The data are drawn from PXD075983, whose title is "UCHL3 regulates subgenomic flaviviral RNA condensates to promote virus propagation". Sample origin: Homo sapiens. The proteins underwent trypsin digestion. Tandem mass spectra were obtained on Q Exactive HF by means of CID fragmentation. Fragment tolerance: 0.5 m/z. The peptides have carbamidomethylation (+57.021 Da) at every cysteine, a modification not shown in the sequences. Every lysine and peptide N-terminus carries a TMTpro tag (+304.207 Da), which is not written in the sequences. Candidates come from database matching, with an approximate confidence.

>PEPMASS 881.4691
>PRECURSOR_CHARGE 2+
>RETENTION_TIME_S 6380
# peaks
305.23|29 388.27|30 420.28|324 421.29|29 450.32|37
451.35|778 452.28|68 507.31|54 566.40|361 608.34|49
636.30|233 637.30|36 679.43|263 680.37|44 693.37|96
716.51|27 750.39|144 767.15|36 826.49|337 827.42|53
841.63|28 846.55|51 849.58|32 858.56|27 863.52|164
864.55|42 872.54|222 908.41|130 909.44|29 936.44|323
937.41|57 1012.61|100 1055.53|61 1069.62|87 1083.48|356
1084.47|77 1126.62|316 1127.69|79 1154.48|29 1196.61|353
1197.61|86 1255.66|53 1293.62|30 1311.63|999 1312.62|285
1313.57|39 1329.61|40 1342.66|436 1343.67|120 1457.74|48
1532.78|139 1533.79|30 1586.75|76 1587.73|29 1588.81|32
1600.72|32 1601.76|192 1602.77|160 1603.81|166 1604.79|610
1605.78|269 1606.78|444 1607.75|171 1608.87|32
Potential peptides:
1. DSEGGWFIDK (confident)
Calculated monoisotopic mass: 1760.9230 Da
Share of listed intensity explained: 70%
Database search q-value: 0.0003
Protein match: Nuclear valosin-containing protein-like (NVL, O15381)
Residues: 168-177
Organism: Homo sapiens
Measured neutral mass: 1760.924 Da
Order taken from the database: none
Marked peaks: 420.28 b1, 421.29 b1 isotope, 451.35 y1, 452.28 y1 isotope, 507.31 b2, 566.40 y2, 608.34 a3, 636.30 b3, 637.30 b3 isotope, 679.43 y3, 680.37 y3 isotope, 693.37 b4, 750.39 b5, 826.49 y4, 827.42 y4 isotope, 872.54 precursor-H2O++, 908.41 a6, 936.44 b6, 937.41 b6 isotope, 1012.61 y5, 1055.53 a7, 1069.62 y6, 1083.48 b7, 1084.47 b7 isotope, 1126.62 y7, 1127.69 y7 isotope, 1196.61 b8, 1197.61 b8 isotope, 1255.66 y8, 1293.62 b9-H2O, 1311.63 b9, 1312.62 b9 isotope, 1342.66 y9, 1343.67 y9 isotope